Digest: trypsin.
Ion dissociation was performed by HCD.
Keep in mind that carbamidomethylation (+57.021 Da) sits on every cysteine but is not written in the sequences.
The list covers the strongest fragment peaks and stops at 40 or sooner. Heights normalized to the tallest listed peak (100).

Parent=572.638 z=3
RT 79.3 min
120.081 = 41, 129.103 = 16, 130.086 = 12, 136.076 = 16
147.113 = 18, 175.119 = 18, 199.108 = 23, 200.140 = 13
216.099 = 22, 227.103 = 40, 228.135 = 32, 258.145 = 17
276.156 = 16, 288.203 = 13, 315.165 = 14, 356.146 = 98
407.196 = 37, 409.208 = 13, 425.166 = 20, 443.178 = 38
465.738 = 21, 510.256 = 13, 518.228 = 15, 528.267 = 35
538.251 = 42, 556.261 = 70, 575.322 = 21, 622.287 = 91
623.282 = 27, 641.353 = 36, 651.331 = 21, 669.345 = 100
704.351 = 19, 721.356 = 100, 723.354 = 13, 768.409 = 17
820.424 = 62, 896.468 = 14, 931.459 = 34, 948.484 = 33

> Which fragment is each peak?
147.11	y1+ +K
276.16	y2+ +E
407.20	y3+ +M
622.29	y5+ +SQ
721.36	y6+ +V
820.42	y7+ +V
948.48	y8+ +Q
227.10	b2+ +PE
356.15	b3+ +E
443.18	b4+ +S
556.26	b5+ +L
669.35	b6+ +L
768.41	b7+ +V
896.47	b8+ +Q
129.10	y1-H2O+
130.09	y1-NH3+
258.15	y2-H2O+
518.23	y4-NH3+
931.46	y8-NH3+
465.74	y8-H2O++
425.17	b4-H2O+
538.25	b5-H2O+
651.33	b6-H2O+
199.11	a2+
528.27	a5+
641.35	a6+
200.14	internal VQ-CO
216.10	internal SQ
228.14	internal VQ
315.17	internal VSQ

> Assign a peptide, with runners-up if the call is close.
{"PEESLLVQVVSQMEK": 0.99}

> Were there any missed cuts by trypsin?
None present.

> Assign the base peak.
m/z 669.345: b6+, the first 6 residues (PEESLL), charge 1+.

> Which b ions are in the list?
b2, b3, b4, b5, b6, b7 and b8.